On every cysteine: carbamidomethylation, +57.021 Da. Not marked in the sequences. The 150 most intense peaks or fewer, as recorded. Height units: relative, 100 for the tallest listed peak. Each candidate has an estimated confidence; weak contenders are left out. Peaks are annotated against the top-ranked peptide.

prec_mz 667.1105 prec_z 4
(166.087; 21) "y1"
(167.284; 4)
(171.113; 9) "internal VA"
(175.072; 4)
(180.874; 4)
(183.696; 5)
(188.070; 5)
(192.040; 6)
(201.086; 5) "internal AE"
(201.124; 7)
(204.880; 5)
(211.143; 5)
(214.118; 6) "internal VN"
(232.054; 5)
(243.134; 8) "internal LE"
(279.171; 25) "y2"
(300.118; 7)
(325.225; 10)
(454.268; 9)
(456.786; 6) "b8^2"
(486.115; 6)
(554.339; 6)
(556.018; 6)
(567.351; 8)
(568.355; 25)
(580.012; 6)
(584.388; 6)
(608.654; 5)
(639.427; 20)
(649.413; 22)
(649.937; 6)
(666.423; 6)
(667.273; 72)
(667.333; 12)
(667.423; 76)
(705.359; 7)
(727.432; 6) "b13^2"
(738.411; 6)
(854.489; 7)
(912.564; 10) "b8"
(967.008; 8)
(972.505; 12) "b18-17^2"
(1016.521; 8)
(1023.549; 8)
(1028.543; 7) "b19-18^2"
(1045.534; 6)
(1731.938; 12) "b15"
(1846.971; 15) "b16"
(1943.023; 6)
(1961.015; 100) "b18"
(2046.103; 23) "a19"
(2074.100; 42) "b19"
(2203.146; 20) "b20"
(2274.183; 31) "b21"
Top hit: TRVKEVAKAEKVNYDDGGLEAILF [very likely]
PTMs: none
Molecular formula: C119H193N31O38
Calculated monoisotopic mass: 2664.4123 Da
Error: +0.2 ppm
Cleavages seen: 10 of 23
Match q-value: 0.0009
From protein: Replication factor C subunit 2 (rfc-2, O44175)
Protein positions: 174-197
Residues the ladder does not order: T1-K8, A9-N13, Y14-D15

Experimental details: In terms of species, the sample is from Caenorhabditis elegans. The sample: strain: syp-4::ha(ie29); gfp::cosa-1(meIs8); genotype: HA-tagged SYP-4, GFP-tagged COSA-1; material: meiotic nuclei from germline; time: young adult (48 hours after L1); medium: peptone-enriched nematode growth medium with E. coli OP50; treatment: bait: anti-HA antibody (SYP-4::HA); extract: anti-HA immunoprecipitation, in-gel digestion. The proteins were cleaved with chymotrypsin.